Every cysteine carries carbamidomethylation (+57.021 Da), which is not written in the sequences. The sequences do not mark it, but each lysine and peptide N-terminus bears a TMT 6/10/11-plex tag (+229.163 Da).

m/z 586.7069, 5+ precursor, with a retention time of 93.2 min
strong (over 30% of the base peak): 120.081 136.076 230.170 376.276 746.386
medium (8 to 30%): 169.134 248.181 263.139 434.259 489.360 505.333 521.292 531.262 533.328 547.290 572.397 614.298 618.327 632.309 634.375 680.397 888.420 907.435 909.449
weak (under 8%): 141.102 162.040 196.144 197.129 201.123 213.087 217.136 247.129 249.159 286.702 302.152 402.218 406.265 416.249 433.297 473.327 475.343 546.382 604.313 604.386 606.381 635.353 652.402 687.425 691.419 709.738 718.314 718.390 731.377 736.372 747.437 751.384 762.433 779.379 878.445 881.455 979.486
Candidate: DGETFQLMGLYGREPDLSSDIK, probability 0.90
Modifications: only the fixed ones | Formula: C123[13C]8H207N29[15N]2O42S | Calculated mass: 2928.4945 Da | Precursor mass error: +1.2 ppm | Precursor neutral mass: 2928.498 Da | Residues the ladder does not order: D1-G2, L7-S18
Annotated peaks: Imm-F at 120.081, Imm-Y at 136.076, internal LS at 201.123, internal PD at 213.087, cleaved tag at 230.170, internal LMG at 302.152, y1 at 376.276, b2 at 402.218, y2 at 489.360, b3 at 531.262, a4 at 604.313, y3 at 604.386, b4-H2O at 614.298, b4 at 632.309, y4 at 691.419, a5 at 751.384, b5 at 779.379, b6 at 907.435

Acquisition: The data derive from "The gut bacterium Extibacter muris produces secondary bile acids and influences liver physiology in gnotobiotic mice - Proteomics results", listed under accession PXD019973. Organism of origin: Mus musculus. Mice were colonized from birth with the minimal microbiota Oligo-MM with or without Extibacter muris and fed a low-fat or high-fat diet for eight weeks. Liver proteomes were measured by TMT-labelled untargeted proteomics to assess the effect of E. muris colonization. Recorded for this sample: material: liver. Proteins were subjected to digestion with trypsin. Acquired on Q Exactive HF.